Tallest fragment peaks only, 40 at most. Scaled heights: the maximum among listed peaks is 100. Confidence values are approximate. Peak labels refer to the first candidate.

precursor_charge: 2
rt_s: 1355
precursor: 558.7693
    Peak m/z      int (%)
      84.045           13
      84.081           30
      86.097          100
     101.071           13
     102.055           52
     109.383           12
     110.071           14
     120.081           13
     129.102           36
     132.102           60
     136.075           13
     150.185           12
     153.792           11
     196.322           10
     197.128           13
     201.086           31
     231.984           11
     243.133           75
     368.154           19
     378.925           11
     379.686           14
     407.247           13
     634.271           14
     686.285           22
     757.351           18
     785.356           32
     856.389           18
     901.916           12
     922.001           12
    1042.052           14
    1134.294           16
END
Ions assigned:
132.102: y1
368.154: b3
686.285: b6
785.356: b7
856.389: b8
243.133: y2-18
201.086: internal AE
84.045: immonium E-18
86.097: immonium L/I
102.055: immonium E
110.071: immonium H
120.081: immonium F
Possible identities:
* TEHFNGVAEL [very high, 99%]
Modified residues: none | Molecular formula: C49H73N13O17 | Calculated monoisotopic mass: 1115.5247 Da | Explained intensity: 61% | Bonds covered: 5 of 9 | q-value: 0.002 | Order not fixed by the main ion series: T1-H3, F4-G6

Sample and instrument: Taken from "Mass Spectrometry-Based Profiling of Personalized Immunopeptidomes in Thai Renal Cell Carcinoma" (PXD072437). Organism: Homo sapiens. The sample: material: kidney tumour tissue; clinical group: renal cell carcinoma; extract: HLA class I immunopeptides (W6/32 immunoprecipitation); fraction: 3. The workflow contained no protease digestion step. Tandem mass spectra were obtained on Q Exactive HF.